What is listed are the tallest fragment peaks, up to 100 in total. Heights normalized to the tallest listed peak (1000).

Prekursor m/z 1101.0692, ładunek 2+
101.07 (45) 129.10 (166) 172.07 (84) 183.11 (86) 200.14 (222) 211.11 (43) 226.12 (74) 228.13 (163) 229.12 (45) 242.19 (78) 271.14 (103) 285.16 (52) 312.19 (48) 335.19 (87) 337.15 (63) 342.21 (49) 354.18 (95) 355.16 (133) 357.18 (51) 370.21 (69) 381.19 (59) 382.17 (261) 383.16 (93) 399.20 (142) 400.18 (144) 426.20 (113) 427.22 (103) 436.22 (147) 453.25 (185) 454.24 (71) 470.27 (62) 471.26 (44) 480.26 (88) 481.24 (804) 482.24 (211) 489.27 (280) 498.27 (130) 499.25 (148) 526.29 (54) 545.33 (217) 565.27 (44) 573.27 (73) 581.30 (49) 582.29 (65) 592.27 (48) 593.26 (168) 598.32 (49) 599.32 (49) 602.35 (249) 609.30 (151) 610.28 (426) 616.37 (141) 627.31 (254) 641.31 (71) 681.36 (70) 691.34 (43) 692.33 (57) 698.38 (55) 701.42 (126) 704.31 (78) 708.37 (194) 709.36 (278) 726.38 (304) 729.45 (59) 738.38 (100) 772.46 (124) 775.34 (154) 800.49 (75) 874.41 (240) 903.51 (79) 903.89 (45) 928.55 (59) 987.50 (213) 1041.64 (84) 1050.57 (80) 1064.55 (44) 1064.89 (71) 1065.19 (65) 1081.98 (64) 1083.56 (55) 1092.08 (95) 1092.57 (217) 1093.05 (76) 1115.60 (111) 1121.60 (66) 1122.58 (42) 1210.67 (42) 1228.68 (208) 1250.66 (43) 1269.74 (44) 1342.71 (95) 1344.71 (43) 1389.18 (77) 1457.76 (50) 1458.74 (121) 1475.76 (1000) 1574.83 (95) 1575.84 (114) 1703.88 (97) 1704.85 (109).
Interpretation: QVGNVEVPQEAFMAVLKLND - secure, 99%
Modified residues: none
Chemical formula: C97H157N25O31S
Theoretical neutral mass: 2200.1198 Da
Precursor mass error: +1.8 ppm
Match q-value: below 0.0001
Precursor neutral mass: 2200.124 Da
Fragment ions: 1475.76 is y13; 481.24 is b5-NH3; 610.28 is b6-NH3; 726.38 is b7; 489.27 is y4; 709.36 is b7-NH3; 382.17 is b4-NH3; 627.31 is b6; 602.35 is y5; 200.14 is a2; 1092.57 is p-NH3^2+; 987.50 is y18^2+; 708.37 is b7-H2O; 228.13 is b2; 609.30 is b6-H2O; 400.18 is internal GNVE; 399.20 is b4; 355.16 is internal PQE; 498.27 is b5; 701.42 is y6; 772.46 is y7; 1458.74 is y13-NH3; 1575.84 is y14 iso1; 426.20 is internal PQEA; 271.14 is internal VGN; 738.38 is y13^2+; 1703.88 is y15; 1092.08 is p-H2O^2+; 1574.83 is y14; 480.26 is b5-H2O; 172.07 is internal GN; 1050.57 is y9; 903.51 is y8; 704.31 is internal PQEAFM; 242.19 is internal LK; 226.12 is internal PQ; 573.27 is internal PQEAF; 370.21 is internal VGNV; 1121.60 is y10; 337.15 is internal PQE-H2O; 470.27 is a5; 381.19 is b4-H2O; 698.38 is a7; 285.16 is b3; 1457.76 is y13-H2O; 599.32 is a6; 101.07 is a1; 229.12 is internal VE; 471.26 is y4-H2O; 211.11 is b2-NH3; 1250.66 is y11

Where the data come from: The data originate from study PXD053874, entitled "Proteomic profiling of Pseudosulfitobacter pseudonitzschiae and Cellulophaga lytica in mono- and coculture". Organisms in this study: Cellulophaga lytica and Pseudosulfitobacter pseudonitzschiae. Conditions of this sample: material: cells from agar colonies; medium: RMAR agar (1.2% agar). Proteins were proteolysed with trypsin. Recorded with HCD fragmentation (instrument: Orbitrap Exploris 480).